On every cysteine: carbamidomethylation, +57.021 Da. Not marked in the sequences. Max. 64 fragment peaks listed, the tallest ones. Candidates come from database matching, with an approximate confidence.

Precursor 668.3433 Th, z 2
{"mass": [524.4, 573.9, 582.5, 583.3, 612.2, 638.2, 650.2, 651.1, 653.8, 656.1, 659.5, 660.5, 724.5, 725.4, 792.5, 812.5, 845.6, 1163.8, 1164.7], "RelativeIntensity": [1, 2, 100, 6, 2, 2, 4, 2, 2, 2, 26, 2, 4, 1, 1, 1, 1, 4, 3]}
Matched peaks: y4 = 524.4 | y10^2 = 582.5 | b6 = 612.2 | p-H2O^2 = 659.5 | y6 = 724.5 | y6 isotope = 725.4 | b8 = 812.5 | y10 = 1163.8 | y10 isotope = 1164.7
Leading candidate: ATPDQVAEYTLK
Confidence: 0.90
Modifications: none; Intensity explained: 86%; Cleavages seen: 3 of 11; Protein match: Uncharacterized protein (D5086_018552, A0ACC4BRD8); Position in protein: 279-290; Neutral mass: 1334.672 Da; Order taken from the database: A1-T2, P3-V6, A7-E8, Y9-K12

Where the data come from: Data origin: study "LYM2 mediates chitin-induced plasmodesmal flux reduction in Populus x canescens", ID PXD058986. This sample is of Populus tremula x Populus alba origin. Sample details: strain: INRA 717-1B4; material: leaf; extract: chitin bead affinity pull-down, SDS-PAGE gel slice in-gel tryptic digest. enzyme=trypsin. MS used: LTQ Orbitrap Velos. Low-resolution MS/MS; allow 0.5 m/z on fragment masses.